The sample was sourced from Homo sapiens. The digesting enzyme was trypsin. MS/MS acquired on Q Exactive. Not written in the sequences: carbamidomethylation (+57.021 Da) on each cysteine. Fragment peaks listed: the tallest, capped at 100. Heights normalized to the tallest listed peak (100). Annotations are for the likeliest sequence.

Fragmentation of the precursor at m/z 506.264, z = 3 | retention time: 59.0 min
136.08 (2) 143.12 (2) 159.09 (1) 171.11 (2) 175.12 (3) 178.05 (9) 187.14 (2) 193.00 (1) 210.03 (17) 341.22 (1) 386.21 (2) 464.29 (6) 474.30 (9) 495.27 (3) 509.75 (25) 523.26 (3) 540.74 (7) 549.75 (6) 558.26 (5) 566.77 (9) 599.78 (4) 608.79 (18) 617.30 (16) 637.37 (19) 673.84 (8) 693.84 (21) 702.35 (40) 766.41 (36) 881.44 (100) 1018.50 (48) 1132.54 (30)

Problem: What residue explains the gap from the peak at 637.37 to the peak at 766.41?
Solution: The peaks are 129.04 apart, matching glutamate (E) with residue mass 129.04.

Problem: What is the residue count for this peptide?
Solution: 13 residues in total.

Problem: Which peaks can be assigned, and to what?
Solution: y1 +R at 175.12, y4 +SLV at 474.30, y5 +Y at 637.37, y6 +E at 766.41, y7 +D at 881.44, y8 +H at 1018.50, y8^2 at 509.75, y9 +N at 1132.54, y9^2 at 566.77, y10^2 +T at 617.30, y11^2 +I at 673.84, y12^2 +G at 702.35, b2 +IG at 171.11, y9-NH3^2 at 558.26, y10-NH3^2 at 608.79, y12-NH3^2 at 693.84, a2 at 143.12, Y immonium at 136.08

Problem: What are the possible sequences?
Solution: IGITNHDEYSLVR (confident, 99%)

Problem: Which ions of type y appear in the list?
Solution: y1, y4, y5, y6, y7, y8, y9, y10, y11 and y12.